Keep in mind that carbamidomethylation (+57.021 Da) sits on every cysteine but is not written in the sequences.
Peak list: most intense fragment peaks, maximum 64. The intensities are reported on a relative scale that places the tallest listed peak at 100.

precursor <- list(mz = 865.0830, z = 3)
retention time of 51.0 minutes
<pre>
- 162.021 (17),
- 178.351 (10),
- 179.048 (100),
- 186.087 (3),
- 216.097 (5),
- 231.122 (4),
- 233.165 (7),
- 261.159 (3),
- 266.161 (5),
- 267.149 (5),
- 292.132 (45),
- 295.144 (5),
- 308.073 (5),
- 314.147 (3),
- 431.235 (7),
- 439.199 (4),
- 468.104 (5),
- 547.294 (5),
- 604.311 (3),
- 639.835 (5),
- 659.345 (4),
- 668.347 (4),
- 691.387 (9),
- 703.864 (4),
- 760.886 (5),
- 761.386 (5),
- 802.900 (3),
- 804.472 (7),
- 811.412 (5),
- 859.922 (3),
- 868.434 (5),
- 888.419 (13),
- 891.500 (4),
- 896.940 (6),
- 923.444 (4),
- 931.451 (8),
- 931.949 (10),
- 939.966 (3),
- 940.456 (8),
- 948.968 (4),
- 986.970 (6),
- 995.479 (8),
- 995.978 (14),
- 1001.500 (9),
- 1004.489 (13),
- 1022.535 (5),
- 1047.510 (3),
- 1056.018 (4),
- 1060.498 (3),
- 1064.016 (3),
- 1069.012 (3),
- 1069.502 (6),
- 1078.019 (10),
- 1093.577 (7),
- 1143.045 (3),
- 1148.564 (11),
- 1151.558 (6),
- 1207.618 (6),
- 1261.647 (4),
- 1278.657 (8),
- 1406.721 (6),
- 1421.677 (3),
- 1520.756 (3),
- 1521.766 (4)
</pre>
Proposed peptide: KHTGPGILSMANAGANTNGSQFFIC [secure, 99%]
Calculated mass: 2592.2213 Da
Precursor error: +2.3 ppm
Bonds covered: 19 of 24
Precursor neutral mass: 2592.227 Da
Order not shown by the fragments: K1-H2, T3-I7
Peak labels: 179.048 is y1 | 292.132 is y2 | 995.978 is b21-NH3^2 | 1004.489 is b21^2 | 888.419 is b19-NH3^2 | 1078.019 is b22^2 | 931.949 is b20-NH3^2 | 691.387 is b7 | 995.479 is b21-H2O^2 | 1278.657 is b13 | 931.451 is b20-H2O^2 | 940.456 is b20^2 | 804.472 is b8 | 233.165 is int(FI-CO) | 1093.577 is b11 | 1069.502 is b22-NH3^2 | 1151.558 is b23^2 | 1207.618 is b12 | 1406.721 is b15 | 896.940 is b19^2 | 1022.535 is b10 | 266.161 is b2 | 547.294 is b11^2 | 216.097 is int(NT) | 761.386 is b16^2 iso1 | 639.835 is b13^2 | 295.144 is int(FF) | 760.886 is b16^2 | 868.434 is b18^2 | 267.149 is int(FF-CO) | 811.412 is b17^2 | 891.500 is b9 | 659.345 is b14-H2O^2 | 1261.647 is b13-NH3 | 703.864 is b15^2 | 439.199 is y3 | 668.347 is b14^2 | 1521.766 is b16 iso1 | 859.922 is b18-NH3^2 | 261.159 is int(FI) | 604.311 is b12^2 | 186.087 is int(AN) | 314.147 is int(ANAG) | 802.900 is b17-NH3^2 | 1520.756 is b16 | 1069.012 is b22-H2O^2 | 1143.045 is b23-NH3^2

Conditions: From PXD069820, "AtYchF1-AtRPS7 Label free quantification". Species: Arabidopsis thaliana. enzyme=trypsin. MS/MS on Orbitrap Fusion Lumos, fragmentation by HCD.